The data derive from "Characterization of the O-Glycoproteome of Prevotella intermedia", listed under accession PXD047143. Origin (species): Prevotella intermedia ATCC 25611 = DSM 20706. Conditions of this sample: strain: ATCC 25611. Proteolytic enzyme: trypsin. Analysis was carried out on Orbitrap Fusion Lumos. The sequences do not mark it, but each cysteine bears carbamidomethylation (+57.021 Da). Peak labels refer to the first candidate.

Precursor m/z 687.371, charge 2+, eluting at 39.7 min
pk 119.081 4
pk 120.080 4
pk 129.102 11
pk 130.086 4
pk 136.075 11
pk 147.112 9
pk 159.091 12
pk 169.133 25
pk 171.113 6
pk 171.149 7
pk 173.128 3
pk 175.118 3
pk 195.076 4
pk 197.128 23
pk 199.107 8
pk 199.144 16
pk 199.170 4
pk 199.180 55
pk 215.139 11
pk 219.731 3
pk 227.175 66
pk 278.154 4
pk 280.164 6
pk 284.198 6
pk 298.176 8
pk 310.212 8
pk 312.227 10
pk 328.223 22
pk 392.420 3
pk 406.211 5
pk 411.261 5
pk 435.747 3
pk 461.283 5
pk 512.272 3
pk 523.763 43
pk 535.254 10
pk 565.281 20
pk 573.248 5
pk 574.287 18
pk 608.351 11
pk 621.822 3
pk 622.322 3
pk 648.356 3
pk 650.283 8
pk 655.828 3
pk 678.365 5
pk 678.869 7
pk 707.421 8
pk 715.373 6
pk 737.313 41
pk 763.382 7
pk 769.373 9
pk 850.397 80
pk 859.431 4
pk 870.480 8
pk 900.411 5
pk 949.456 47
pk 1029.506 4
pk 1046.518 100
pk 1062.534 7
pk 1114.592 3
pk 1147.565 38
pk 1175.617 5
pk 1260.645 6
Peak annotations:
| m/z | ion |
|---|---|
| 147.11 | y(1) |
| 278.15 | y(2) |
| 406.21 | y(3) |
| 535.25 | y(4) |
| 650.28 | y(5) |
| 737.31 | y(6) |
| 850.40 | y(7) |
| 1046.52 | y(9) |
| 523.76 | y(9)++ |
| 1147.57 | y(10) |
| 574.29 | y(10)++ |
| 1260.65 | y(11) |
| 227.18 | b(2) |
| 328.22 | b(3) |
| 129.10 | y(1)-H2O |
| 130.09 | y(1)-NH3 |
| 565.28 | y(10)-H2O++ |
| 621.82 | y(11)-H2O++ |
| 310.21 | b(3)-H2O |
| 199.18 | a(2) |
| 678.37 | precursor-H2O++ |
| 169.13 | int(PV-CO) |
| 171.11 | int(TP-CO) |
| 197.13 | int(PV) |
| 199.11 | int(TP) |
| 215.14 | int(LT) |
| 280.16 | int(TPV-H2O) |
| 298.18 | int(TPV) |
| 411.26 | int(LTPV) |
| 512.27 | int(PVLSD) |
| 622.32 | y(11)-H2O++ isotope |
| 678.87 | precursor-H2O++ isotope |
Call: ILTPVLSDEQMK
Conf.: 99%
Modified residues: none
Monoisotopic mass: 1372.7272 Da
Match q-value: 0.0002
Organism: Prevotella intermedia
Neutral mass: 1372.727 Da
Order taken from the database: P4-V5